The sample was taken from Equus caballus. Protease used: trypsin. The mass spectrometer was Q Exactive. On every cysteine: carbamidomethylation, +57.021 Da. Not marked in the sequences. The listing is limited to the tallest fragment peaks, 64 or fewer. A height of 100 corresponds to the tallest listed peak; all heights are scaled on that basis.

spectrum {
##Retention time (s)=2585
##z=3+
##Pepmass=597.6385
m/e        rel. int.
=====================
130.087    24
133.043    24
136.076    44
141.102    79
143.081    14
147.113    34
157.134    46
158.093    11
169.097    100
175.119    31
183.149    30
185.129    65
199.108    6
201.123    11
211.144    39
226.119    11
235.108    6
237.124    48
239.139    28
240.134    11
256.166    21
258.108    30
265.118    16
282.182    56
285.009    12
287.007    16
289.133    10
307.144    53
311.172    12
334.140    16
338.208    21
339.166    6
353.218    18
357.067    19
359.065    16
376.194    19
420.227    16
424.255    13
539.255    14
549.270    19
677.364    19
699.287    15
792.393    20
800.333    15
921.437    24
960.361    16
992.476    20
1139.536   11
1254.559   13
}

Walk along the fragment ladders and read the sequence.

The precursor at m/z 597.6385, charge 3+, has a neutral mass of 1789.894 Da.

With water plus a proton (19.018) as the starting point, the y ladder from the C-terminus reads:
y1 147.113: +128.095 = K
y2 307.144: +160.031 = C(+57.02)
y3 420.227: +113.083 = L/I
y4 549.270: +129.043 = E
y5 677.364: +128.094 = K
y6 792.393: +115.029 = D
y7 921.437: +129.044 = E
y8 992.476: +71.039 = A
y9 1139.536: +147.060 = F
y10 1254.559: +115.023 = D
Delta mass, final y ion to intact peptide (MH+): 536.34 = a stretch that the mass alone does not identify

Series: b; read from: N-terminus; start: a proton (1.007):
b2 211.144: +210.137 = maybe L/I + P; order not shown
b3 282.182: +71.038 = A

Across the two ladders, b 282.182 to the complement of y 1254.559: 255.17 = maybe R + V; order not shown

Combined: [gap 210.137]A[gap 255.17]DFAEDKELCK. These steps give only the mass of each gap. L = Leu or Ile.

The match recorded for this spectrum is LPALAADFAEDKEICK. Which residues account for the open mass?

- LP: calculated 210.137, observed 210.137
- LAA: calculated 255.158, observed 255.17
Peptide mass: 1789.892 Da (calculated).

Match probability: 99%
Marked peaks: 282.182 -> b3+, 307.144 -> y2+, 211.144 -> b2+, 147.113 -> y1+, 183.149 -> a2+, 258.108 -> internal-AAD, 921.437 -> y7+, 133.043 -> imm. C(cam), 130.087 -> y1-NH3+, 256.166 -> internal-ALA, 792.393 -> y6+, 992.476 -> y8+, 677.364 -> y5+, 549.270 -> y4+, 353.218 -> internal-PALA, 334.140 -> internal-ADF, 420.227 -> y3+, 424.255 -> internal-PALAA, 1254.559 -> y10+, 1139.536 -> y9+, 289.133 -> y2-H2O+